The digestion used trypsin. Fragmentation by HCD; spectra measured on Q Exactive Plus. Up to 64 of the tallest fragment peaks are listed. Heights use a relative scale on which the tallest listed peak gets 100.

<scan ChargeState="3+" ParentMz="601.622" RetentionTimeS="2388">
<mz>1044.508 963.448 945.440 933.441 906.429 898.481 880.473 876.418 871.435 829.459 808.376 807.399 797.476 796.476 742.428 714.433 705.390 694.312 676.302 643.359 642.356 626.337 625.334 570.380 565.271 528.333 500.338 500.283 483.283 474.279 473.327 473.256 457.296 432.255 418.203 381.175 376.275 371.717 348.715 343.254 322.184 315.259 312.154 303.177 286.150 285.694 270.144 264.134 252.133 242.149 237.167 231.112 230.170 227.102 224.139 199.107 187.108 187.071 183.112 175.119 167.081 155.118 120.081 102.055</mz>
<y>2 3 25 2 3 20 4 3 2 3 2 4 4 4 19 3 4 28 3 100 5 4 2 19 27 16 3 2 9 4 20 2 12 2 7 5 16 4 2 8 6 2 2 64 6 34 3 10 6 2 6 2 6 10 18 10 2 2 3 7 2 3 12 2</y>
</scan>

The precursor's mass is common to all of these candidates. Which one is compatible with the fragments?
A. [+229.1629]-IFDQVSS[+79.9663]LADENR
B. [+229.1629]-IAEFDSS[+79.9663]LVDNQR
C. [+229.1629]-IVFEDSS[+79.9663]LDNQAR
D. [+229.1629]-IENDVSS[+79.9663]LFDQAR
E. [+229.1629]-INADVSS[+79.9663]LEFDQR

Answer E: [+229.1629]-INADVSS[+79.9663]LEFDQR. Ion types: b and y; matched: 3 for A, 3 for B, 2 for C, 2 for D and 12 for E.

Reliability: 0.95
Marked peaks: {"imm E": 102.055, "imm F": 120.081, "y1": 175.119, "internal AD": 187.071, "internal VS": 187.108, "cleaved tag": 230.170, "y2-17": 286.150, "y2": 303.177, "a1": 315.259, "b1": 343.254, "y3": 418.203, "b2": 457.296, "a3": 500.338, "b3": 528.333, "y4": 565.271, "b4-17": 626.337, "b4": 643.359, "y5-18": 676.302, "y5": 694.312, "a5": 714.433, "b5": 742.428, "y6": 807.399, "b6": 829.459, "y7-98": 876.418, "b7-98": 898.481, "y8-98": 963.448}